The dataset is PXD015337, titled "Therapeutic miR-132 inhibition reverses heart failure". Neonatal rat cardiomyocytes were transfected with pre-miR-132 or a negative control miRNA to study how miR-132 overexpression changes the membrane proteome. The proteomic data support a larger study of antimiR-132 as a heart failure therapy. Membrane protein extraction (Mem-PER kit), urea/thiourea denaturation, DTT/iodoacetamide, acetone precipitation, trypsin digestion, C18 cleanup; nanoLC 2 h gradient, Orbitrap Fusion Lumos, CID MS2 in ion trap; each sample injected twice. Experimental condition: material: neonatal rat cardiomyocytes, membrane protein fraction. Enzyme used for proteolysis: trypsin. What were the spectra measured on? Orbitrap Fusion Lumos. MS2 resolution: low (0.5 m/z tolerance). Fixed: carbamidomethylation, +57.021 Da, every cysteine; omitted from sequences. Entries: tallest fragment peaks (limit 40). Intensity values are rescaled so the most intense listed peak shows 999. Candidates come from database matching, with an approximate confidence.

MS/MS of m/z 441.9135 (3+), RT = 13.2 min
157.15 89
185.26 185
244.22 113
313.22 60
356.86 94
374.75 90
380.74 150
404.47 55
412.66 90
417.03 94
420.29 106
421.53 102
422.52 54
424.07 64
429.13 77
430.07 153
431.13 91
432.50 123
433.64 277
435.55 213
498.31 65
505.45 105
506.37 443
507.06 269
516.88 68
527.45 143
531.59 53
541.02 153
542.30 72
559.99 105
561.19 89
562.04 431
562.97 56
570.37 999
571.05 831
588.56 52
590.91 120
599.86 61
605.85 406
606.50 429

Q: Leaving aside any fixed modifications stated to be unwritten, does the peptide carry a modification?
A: None.

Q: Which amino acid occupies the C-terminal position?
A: Lysine, written K.

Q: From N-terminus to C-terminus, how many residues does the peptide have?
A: It has 13 residues.

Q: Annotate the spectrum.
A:
m/z 244.22: y2
m/z 356.86: y7(2+)
m/z 506.37: y10(2+)
m/z 570.37: y11(2+)
m/z 380.74: y11(3+)
m/z 605.85: y12(2+)
m/z 404.47: y12(3+)
m/z 185.26: b2
m/z 313.22: b3
m/z 541.02: b11(2+)
m/z 157.15: a2 or b3(2+)
m/z 374.75: b8-H2O(2+) or y11-H2O(3+)

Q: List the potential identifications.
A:
1. IAQGLEGPGKEPK (confidence 99%)

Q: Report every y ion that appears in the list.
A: y2, y7, y10, y11 and y12.